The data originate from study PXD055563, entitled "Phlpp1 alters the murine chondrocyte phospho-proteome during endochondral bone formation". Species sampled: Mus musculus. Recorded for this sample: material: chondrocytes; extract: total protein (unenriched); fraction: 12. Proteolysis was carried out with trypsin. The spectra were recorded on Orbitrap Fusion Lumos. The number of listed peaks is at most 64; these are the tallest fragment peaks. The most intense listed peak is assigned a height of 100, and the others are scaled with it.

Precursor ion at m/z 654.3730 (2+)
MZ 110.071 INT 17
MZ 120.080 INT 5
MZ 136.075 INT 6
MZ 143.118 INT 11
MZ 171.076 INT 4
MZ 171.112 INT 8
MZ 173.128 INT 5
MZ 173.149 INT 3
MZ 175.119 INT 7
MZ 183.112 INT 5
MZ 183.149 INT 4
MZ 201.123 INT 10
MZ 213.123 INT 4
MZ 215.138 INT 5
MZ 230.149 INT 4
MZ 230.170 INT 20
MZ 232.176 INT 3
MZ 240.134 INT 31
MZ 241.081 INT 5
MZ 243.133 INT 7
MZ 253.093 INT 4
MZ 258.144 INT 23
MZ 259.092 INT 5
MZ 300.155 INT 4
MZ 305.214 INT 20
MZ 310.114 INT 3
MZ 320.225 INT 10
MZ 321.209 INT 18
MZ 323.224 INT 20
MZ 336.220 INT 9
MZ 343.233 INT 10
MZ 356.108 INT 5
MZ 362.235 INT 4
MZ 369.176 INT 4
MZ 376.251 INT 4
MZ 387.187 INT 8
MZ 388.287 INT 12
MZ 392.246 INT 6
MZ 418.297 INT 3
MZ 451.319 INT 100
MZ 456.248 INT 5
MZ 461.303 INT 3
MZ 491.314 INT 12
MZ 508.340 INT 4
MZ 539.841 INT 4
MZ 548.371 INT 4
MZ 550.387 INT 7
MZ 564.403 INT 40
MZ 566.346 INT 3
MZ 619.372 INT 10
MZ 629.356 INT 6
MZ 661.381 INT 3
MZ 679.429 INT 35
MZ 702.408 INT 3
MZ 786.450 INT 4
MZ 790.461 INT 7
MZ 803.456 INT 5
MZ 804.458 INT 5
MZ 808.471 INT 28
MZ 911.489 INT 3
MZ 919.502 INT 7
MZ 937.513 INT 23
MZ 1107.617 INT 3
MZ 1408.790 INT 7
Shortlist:
- ISGLEEDLK(+304.21) 99%
Monoisotopic mass: 1306.7305 Da | Error: +0.7 ppm | Bonds covered: 7 of 8 | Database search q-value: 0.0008 | Protein's organism: Mus musculus | Order taken from the database: I1-S2
Peak assignments: y(1) at 451.319, y(2) at 564.403, y(3) at 679.429, y(4) at 808.471, y(5) at 937.513, y(7) at 1107.617, b(2) at 201.123, b(3) at 258.144, y(4)-H2O at 790.461, y(5)-H2O at 919.502, b(2)-H2O at 183.112, b(3)-H2O at 240.134, a(2) at 173.128, a(3) at 230.149, GL-CO internal at 143.118, GL internal at 171.112, LE-CO internal at 215.138, EE-H2O internal at 241.081, LE internal at 243.133, EE internal at 259.092, GLE internal at 300.155, SGLE internal at 387.187, tag ion at 305.214